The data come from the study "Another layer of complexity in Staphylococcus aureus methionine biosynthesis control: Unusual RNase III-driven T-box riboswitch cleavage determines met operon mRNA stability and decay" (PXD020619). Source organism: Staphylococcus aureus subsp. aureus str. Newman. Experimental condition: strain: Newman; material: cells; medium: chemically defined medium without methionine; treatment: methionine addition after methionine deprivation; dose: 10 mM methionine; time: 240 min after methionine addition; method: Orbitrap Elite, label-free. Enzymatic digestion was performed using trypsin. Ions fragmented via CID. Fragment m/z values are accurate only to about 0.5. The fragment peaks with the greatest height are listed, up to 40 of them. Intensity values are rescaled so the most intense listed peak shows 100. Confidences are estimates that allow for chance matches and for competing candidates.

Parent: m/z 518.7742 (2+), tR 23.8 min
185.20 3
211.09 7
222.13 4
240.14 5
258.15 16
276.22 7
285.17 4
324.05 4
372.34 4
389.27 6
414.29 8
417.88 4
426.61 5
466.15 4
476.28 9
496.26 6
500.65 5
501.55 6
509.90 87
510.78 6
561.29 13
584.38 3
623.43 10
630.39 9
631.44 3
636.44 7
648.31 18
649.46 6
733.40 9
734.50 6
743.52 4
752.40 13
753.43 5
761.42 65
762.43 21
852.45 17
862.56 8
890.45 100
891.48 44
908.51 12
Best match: (+57.02)-AREFSLEK 85%
Mods: carbamidomethylation on the N-terminus
Chemical formula: C45H73N13O15
Matched intensity: 83%
Bonds covered: 7 of 7
Source protein: Elongation factor G (fusA, A6QEJ9)
Position in protein: 2-9
Species: Staphylococcus aureus
Observed mass: 1035.534 Da
Peak assignments:
185.20 3 ?
211.09 7 ?
222.13 4 ?
240.14 5 ?
258.15 16 y(2)-H2O
276.22 7 y(2)
285.17 4 b(2)
324.05 4 ?
372.34 4 ?
389.27 6 y(3)
414.29 8 b(3)
417.88 4 ?
426.61 5 ?
466.15 4 ?
476.28 9 y(4)
496.26 6 ?
500.65 5 ?
501.55 6 ?
509.90 87 parent-H2O++
510.78 6 ?
561.29 13 b(4)
584.38 3 ?
623.43 10 y(5)
630.39 9 b(5)-H2O
631.44 3 ?
636.44 7 ?
648.31 18 b(5)
649.46 6 b(5) isotope
733.40 9 a(6)
734.50 6 ?
743.52 4 b(6)-H2O
752.40 13 y(6)
753.43 5 y(6) isotope
761.42 65 b(6)
762.43 21 b(6) isotope
852.45 17 ?
862.56 8 a(7)
890.45 100 b(7)
891.48 44 b(7) isotope
908.51 12 y(7)